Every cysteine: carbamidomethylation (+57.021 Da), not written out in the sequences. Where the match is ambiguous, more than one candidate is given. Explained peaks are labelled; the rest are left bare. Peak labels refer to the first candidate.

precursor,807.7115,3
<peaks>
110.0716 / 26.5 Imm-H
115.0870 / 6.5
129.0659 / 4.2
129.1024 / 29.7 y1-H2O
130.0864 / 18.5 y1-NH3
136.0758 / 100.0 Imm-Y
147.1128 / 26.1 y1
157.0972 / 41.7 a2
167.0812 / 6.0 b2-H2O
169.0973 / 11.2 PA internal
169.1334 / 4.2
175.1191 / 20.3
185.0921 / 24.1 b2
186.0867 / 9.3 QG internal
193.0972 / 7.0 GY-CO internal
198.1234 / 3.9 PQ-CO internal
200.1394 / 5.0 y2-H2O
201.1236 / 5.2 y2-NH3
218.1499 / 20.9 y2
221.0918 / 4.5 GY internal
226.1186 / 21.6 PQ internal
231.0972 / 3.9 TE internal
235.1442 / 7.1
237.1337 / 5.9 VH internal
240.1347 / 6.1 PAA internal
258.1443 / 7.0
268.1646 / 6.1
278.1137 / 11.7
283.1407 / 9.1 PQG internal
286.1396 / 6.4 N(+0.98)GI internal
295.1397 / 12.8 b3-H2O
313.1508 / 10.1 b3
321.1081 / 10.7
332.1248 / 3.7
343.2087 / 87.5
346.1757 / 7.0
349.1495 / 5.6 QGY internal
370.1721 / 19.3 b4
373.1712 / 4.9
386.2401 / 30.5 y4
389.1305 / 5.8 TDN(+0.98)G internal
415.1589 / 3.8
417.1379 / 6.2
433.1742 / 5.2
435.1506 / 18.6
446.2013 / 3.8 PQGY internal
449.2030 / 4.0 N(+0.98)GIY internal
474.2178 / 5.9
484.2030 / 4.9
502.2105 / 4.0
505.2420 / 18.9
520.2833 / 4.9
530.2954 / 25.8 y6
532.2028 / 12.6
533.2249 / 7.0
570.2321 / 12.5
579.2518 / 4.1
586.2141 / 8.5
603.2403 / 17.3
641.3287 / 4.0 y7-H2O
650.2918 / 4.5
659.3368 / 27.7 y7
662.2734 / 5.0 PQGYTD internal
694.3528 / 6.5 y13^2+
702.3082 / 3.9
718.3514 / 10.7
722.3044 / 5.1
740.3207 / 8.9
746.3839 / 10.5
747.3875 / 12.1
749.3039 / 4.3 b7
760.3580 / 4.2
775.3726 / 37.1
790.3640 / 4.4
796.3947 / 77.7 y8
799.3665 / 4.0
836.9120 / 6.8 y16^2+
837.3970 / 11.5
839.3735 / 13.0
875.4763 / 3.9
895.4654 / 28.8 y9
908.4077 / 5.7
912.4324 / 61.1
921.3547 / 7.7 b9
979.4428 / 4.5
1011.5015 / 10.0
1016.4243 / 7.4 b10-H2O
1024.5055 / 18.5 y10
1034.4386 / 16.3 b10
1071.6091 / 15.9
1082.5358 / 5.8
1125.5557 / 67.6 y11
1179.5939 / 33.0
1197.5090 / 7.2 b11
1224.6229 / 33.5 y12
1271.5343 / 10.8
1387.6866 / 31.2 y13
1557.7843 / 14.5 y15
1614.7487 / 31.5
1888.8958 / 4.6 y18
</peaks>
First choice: SPQGYTDN(+0.98)GIYVTEVHEGSPAAK
Estimated probability: 98%
Other possibilities: none close
Modified residues: deamidation on N8
Monoisotopic mass: 2420.1132 Da
Matched intensity: 58%
Backbone bonds with an ion: 18 of 22
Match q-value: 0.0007
Protein match: SFRICE_004963 (LOC118272989, A0A2H1V0G1)
Organism: Spodoptera frugiperda
Order taken from the database: S1-P2, T6-D7, G18-S19, P20-A21

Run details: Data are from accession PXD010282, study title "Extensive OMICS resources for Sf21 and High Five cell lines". Species listed for the study: Spodoptera frugiperda and Trichoplusia ni. The sample: strain: Sf21; material: cells; extract: tryptic peptides, high pH reversed-phase prefractionated; method: MaxQuant Andromeda peak list, HCD FTMS. The digestion used trypsin. Fragments with a clear isotope pattern were recalculated as singly charged ions.